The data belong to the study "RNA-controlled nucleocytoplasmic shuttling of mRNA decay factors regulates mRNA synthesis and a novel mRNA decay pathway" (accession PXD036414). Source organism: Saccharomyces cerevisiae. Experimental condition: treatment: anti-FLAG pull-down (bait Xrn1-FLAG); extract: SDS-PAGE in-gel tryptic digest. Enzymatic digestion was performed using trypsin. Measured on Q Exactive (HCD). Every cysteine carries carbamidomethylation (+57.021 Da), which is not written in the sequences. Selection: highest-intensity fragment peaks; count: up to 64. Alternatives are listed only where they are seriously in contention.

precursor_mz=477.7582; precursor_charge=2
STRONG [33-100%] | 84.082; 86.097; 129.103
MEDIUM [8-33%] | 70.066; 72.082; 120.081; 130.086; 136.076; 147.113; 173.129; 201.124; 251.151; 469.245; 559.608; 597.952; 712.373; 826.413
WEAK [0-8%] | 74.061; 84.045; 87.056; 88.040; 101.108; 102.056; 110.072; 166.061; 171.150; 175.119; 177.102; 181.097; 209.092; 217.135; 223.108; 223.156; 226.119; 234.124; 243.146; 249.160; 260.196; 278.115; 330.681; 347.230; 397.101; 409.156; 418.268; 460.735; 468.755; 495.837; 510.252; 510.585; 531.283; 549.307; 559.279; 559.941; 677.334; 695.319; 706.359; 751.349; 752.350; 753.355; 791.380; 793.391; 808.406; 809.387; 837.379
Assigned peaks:
* 84.082 = imm. K-NH3
* 86.097 = imm. L/I
* 87.056 = imm. N
* 101.108 = a1
* 129.103 = y1-H2O
* 130.086 = y1-NH3
* 136.076 = imm. Y
* 147.113 = y1
* 201.124 = y4-NH3^2
* 226.119 = b2-NH3
* 243.146 = b2
* 260.196 = y2
* 347.230 = y3
* 409.156 = int. NYM
* 418.268 = y4
* 468.755 = prec-H2O^2
* 469.245 = prec-NH3^2
* 549.307 = y5
* 695.319 = b6
* 712.373 = y6
* 791.380 = b7-NH3
* 808.406 = b7
* 809.387 = y7-NH3
* 826.413 = y7
Match: KNYMASLK (prob. 99%)
PTMs: none
Calculated mass: 953.5004 Da
Matched intensity: 65%
Cleavages seen: 7 of 7
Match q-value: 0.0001
From protein: RNA polymerase-associated protein CTR9 (CTR9, P89105)
Protein positions: 197-204
Organism: Saccharomyces cerevisiae
Residues whose order the peaks leave open: none